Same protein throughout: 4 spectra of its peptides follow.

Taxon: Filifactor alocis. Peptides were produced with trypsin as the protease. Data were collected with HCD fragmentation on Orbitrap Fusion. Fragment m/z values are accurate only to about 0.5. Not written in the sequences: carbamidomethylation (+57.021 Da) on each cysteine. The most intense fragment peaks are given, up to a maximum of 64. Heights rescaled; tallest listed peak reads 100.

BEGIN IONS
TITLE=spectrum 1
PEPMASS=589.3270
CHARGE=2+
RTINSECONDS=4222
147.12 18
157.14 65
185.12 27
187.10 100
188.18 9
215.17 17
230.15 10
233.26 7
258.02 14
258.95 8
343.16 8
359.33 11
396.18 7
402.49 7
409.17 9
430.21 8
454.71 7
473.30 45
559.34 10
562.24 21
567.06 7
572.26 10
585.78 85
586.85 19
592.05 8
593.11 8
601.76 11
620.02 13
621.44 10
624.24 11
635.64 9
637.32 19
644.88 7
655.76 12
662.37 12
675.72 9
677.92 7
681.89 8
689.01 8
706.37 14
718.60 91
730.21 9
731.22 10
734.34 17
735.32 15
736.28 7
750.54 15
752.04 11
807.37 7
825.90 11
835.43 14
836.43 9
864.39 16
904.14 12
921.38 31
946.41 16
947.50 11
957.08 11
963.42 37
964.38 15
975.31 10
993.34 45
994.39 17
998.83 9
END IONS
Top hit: TIQEFEAVLK
Certainty: very strong, 99%
Alternative assignments: nothing close
Assignments:
- 147.12: y1 +K
- 359.33: y3 +VL
- 430.21: y4 +A
- 559.34: y5 +E
- 706.37: y6 +F
- 835.43: y7 +E
- 963.42: y8 +Q
- 215.17: b2 +TI
- 343.16: b3 +Q
- 473.30: y8-H2O(2+)
- 731.22: b6-NH3
- 187.10: a2
- 836.43: y7 13C
- 964.38: y8 13C

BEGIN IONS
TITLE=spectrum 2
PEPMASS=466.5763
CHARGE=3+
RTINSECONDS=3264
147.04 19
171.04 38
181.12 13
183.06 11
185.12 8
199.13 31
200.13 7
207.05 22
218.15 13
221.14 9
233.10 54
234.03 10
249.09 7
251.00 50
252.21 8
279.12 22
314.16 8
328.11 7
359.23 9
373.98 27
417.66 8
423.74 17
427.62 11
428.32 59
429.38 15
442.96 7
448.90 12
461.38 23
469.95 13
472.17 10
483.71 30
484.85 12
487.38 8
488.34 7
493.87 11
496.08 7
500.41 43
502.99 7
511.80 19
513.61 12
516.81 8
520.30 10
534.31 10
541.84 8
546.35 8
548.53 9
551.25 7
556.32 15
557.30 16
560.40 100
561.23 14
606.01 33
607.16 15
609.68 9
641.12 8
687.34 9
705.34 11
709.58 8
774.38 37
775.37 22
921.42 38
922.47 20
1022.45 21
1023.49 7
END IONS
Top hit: YDPTFSMKPIAK
Certainty: very strong, 99%
Alternative assignments: nothing close
Assignments:
- 147.04: y1 +K
- 218.15: y2 +A
- 428.32: y4 +PI
- 556.32: y5 +K
- 687.34: y6 +M
- 774.38: y7 +S
- 921.42: y8 +F
- 461.38: y8(2+)
- 1022.45: y9 +T
- 511.80: y9(2+)
- 560.40: y10(2+) +P
- 373.98: y10(3+)
- 279.12: b2 +YD
- 534.31: b9(2+)
- 314.16: y3-NH3
- 551.25: y10-H2O(2+)
- 251.00: a2
- 429.38: y4 13C
- 775.37: y7 13C
- 922.47: y8 13C
- 1023.49: y9 13C

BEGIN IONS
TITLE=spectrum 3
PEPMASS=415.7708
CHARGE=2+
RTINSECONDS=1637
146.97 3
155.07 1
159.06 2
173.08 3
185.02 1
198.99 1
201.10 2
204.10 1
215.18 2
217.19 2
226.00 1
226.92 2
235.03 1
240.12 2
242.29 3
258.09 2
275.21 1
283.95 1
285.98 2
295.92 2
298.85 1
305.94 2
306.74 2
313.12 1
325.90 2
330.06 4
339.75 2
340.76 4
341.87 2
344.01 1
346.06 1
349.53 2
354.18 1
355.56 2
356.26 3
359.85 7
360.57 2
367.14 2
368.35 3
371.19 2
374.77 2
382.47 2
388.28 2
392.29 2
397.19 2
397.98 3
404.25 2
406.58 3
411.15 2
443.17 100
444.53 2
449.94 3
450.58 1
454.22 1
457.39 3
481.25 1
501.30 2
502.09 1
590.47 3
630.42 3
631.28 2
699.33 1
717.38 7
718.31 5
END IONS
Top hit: LSELLKK
Certainty: very strong, 99%
Alternative assignments: nothing close
Assignments:
- 146.97: y1 +K
- 501.30: y4 +LLK
- 630.42: y5 +E
- 717.38: y6 +S
- 330.06: b3 +LSE
- 443.17: b4 +L
- 371.19: y3-NH3
- 173.08: a2

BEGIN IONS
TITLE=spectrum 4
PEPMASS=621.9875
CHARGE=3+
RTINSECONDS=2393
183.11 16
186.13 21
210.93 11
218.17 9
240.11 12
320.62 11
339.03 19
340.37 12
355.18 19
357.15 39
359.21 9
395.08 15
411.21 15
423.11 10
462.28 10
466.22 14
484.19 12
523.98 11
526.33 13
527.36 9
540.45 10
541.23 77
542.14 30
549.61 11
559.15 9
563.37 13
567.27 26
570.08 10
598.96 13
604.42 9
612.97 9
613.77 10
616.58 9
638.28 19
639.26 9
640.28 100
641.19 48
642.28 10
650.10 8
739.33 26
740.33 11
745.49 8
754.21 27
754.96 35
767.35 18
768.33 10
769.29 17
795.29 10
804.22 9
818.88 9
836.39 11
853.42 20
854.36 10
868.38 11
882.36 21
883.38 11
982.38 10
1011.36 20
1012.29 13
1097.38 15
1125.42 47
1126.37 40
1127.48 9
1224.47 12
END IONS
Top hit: KEVPLAEDENVVGEHAK
Certainty: very strong, 99%
Alternative assignments: nothing close
Assignments:
- 218.17: y2 +AK
- 355.18: y3 +H
- 484.19: y4 +E
- 541.23: y5 +G
- 640.28: y6 +V
- 320.62: y6(2+)
- 739.33: y7 +V
- 853.42: y8 +N
- 982.38: y9 +E
- 1097.38: y10 +D
- 613.77: y11(2+) +E
- 754.21: y14(2+) +PLA
- 868.38: y16(2+) +EV
- 357.15: b3 +KEV
- 567.27: b5 +PL
- 638.28: b6 +A
- 767.35: b7 +E
- 882.36: b8 +D
- 1011.36: b9 +E
- 1125.42: b10 +N
- 563.37: b10(2+)
- 1224.47: b11 +V
- 612.97: b11(2+)
- 836.39: y8-NH3
- 549.61: y10(2+) or b15(3+)
- 542.14: y5 13C
- 639.26: b6 13C
- 641.19: y6 13C
- 740.33: y7 13C
- 768.33: b7 13C
- 854.36: y8 13C
- 883.38: b8 13C
- 1012.29: b9 13C
- 1126.37: b10 13C

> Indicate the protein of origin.
Phosphoglycerate kinase (pgk, D6GSK8).

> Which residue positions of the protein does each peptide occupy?
YDPTFSMKPIAK (68-79), LSELLKK (81-87), KEVPLAEDENVVGEHAK (87-103), TIQEFEAVLK (302-311).

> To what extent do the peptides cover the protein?
The protein has 396 residues and they cover 45 of them (11%).